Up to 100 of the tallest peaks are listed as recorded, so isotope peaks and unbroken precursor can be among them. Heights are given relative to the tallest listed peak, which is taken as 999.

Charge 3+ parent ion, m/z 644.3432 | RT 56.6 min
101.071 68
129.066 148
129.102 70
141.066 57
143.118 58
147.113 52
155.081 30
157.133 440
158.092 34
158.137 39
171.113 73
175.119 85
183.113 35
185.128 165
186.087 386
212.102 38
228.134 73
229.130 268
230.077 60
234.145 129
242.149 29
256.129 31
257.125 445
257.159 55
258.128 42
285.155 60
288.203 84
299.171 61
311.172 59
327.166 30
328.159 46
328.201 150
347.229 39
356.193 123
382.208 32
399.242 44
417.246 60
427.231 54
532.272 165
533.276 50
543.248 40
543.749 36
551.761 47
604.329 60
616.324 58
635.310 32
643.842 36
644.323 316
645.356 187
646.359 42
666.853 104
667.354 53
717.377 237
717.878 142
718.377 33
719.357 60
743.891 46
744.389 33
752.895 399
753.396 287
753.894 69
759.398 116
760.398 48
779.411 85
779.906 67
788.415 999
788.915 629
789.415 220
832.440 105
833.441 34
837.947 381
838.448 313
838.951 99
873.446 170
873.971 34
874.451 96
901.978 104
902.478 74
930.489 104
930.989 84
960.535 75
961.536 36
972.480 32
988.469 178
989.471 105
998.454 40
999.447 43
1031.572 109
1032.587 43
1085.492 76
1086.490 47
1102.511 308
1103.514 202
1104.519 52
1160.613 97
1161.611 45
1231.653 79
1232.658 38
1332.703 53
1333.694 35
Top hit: AGGAVAATTAEAKLDEQLSK - 0.99
Formula: C81H139N23O31
Calculated monoisotopic mass: 1930.0007 Da
Precursor error: +3.6 ppm
Explained intensity: 64%
Bond coverage: 18 of 19
From protein: DUF4923 family protein (DWX27_00410, A0A3E4KTL7)
Species: Bacteroides intestinalis
Observed mass: 1930.008 Da
Identified fragments: 101.071 a2, 129.066 b2, 129.102 y1-H2O, 143.118 internal AV-CO, 147.113 y1, 158.092 a3, 171.113 internal AV, 186.087 b3, 228.134 internal GAV, 229.130 a4, 234.145 y2, 242.149 internal QL, 257.125 b4, 258.128 b4 13C, 285.155 internal GGAV, 347.229 y3, 356.193 b5, 427.231 b6, 604.329 y5, 616.324 y11 2+, 666.853 y12 2+, 667.354 y12 2+ 13C, 717.377 y13 2+, 717.878 y13 2+ 13C, 718.377 y13 2+ 13C2, 719.357 y6, 743.891 y14-H2O 2+, 744.389 y14-H2O 2+ 13C, 752.895 y14 2+, 753.396 y14 2+ 13C, 753.894 y14 2+ 13C2, 779.411 y15-H2O 2+, 779.906 y15-H2O 2+ 13C, 788.415 y15 2+, 788.915 y15 2+ 13C, 789.415 y15 2+ 13C2, 832.440 y7, 833.441 y7 13C, 837.947 y16 2+, 838.448 y16 2+ 13C, 838.951 y16 2+ 13C2, 901.978 y18 2+, 902.478 y18 2+ 13C, 930.489 y19 2+, 930.989 y19 2+ 13C, 960.535 y8, 961.536 y8 13C, 1031.572 y9, 1160.613 y10, 1161.611 y10 13C, 1231.653 y11, 1232.658 y11 13C, 1332.703 y12
Another precursor seems to contribute: ALNDNNLDELR (2+, m/z 643.82): 175.119 y1, 185.128 b2, 288.203 y2, 299.171 b3, 417.246 y3, 532.272 y4, 645.356 y5, 759.398 y6, 873.446 y7, 988.469 y8, 1102.511 y9

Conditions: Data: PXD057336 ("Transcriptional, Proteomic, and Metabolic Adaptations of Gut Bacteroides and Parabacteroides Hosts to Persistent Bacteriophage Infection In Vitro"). Digested with trypsin. Instrument: Orbitrap Exploris 480; fragmentation: HCD.